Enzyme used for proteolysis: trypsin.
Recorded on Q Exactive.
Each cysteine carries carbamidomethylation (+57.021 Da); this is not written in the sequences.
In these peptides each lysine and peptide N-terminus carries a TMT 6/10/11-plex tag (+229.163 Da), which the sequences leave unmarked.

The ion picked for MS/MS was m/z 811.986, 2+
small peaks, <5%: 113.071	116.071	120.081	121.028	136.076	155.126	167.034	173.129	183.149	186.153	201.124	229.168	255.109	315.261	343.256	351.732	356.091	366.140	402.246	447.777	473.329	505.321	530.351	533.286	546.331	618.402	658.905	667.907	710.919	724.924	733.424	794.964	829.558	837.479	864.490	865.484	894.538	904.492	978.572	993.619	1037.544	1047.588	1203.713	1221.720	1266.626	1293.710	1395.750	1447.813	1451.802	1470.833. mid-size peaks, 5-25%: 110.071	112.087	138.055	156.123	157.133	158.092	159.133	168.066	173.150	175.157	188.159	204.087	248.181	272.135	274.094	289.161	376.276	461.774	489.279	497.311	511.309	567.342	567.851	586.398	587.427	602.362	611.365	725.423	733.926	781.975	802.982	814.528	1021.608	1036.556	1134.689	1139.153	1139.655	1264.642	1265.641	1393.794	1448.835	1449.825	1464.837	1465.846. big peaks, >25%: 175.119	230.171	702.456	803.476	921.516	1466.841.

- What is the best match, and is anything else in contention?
  KDGYVLSLNR
Confidence: near certain, 99%

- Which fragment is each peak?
  m/z 175.119: y_1
m/z 289.161: y_2
m/z 402.246: y_3
m/z 489.279: y_4
m/z 602.362: y_5
m/z 864.490: y_7
m/z 921.516: y_8
m/z 587.427: b_1
m/z 702.456: b_2
m/z 1021.608: b_5
m/z 511.309: b_5^2
m/z 1134.689: b_6
m/z 567.851: b_6^2
m/z 1221.720: b_7
m/z 611.365: b_7^2
m/z 667.907: b_8^2
m/z 724.924: b_9^2
m/z 158.092: y_1-NH3
m/z 272.135: y_2-NH3
m/z 904.492: y_8-NH3
m/z 1203.713: b_7-H2O
m/z 658.905: b_8-H2O^2
m/z 993.619: a_5
m/z 802.982: parent-H2O^2
m/z 803.476: parent-NH3^2
m/z 112.087: immonium R-NH3
m/z 136.076: immonium Y
m/z 230.171: intact tag
m/z 725.423: b_9^2 iso1

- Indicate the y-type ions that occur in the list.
  y1, y2, y3, y4, y5, y7 and y8.

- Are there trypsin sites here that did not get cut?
  1; cleavage was missed after K1.

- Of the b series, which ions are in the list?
  b1, b2, b5, b6, b7, b8 and b9.

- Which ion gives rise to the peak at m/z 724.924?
  m/z 724.924 is b_9^2: the first 9 residues (KDGYVLSLN), charge 2+.